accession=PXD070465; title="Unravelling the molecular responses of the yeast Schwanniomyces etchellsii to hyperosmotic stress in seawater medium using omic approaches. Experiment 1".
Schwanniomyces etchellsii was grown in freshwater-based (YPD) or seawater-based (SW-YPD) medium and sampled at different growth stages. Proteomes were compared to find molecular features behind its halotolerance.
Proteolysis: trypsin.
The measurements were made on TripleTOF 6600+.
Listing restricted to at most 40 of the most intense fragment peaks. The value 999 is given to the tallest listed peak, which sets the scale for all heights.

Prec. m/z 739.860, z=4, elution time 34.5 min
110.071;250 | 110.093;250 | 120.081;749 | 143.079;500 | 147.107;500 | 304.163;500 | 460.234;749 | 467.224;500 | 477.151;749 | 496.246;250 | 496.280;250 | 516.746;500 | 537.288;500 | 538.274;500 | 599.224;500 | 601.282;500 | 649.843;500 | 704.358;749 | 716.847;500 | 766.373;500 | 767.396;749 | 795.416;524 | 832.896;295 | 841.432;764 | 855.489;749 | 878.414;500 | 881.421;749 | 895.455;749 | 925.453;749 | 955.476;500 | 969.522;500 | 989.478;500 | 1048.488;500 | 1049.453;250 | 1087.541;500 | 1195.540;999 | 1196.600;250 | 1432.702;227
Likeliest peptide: AHQISPEDLGFVMTDEVFVHPFPESK
Certainty: 0.90
Modified residues: none
Elemental formula: C135H198N32O41S
Intensity explained: 36%
Backbone bonds with an ion: 11 of 25
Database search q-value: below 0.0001
Measured neutral mass: 2955.411 Da
Order taken from the database: A1-S5, P6-D8, V12-M13, T14-V17, F18-V19, P23-K26
Labelled peaks: {"Imm-H": 110.071, "Imm-F": 120.081, "y5 2+": 304.163, "y4": 460.234, "b9 2+": 496.246, "b5": 537.288, "y6": 704.358, "y13 2+": 766.373, "y7": 841.432, "b8": 878.414, "y15 2+": 881.421, "b10": 1048.488, "y9": 1087.541}